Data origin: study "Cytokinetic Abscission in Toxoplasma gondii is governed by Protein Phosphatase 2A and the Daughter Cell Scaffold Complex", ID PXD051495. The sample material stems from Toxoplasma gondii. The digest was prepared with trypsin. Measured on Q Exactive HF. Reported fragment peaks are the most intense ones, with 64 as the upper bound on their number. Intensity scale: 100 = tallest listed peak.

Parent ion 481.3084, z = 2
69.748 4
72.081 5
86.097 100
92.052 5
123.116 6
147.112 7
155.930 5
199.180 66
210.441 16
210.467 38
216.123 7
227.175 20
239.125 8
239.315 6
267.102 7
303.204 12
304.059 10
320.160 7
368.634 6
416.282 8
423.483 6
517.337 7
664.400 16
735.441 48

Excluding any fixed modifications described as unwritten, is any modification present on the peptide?
No, none.

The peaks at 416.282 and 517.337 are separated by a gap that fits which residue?
The match is threonine (T): gap 101.055, residue mass 101.048.

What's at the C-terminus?
K (lysine).

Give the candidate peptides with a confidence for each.
LLAFTLGVK
Estimated confidence: confident, 99%

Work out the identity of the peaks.
147.11: y(1) | 303.20: y(3) | 416.28: y(4) | 517.34: y(5) | 664.40: y(6) | 735.44: y(7) | 227.18: b(2) | 199.18: a(2) | 320.16: internal-AFT | 72.08: imm. V | 86.10: imm. L/I

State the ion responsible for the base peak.
m/z 86.097 is labelled imm. L/I, which refers to the immonium ion of leucine or isoleucine.

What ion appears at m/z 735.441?
m/z 735.441, ion y(7), the last 7 residues (AFTLGVK), charge 1+.

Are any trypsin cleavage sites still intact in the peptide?
No missed cleavages.

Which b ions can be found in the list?
b2.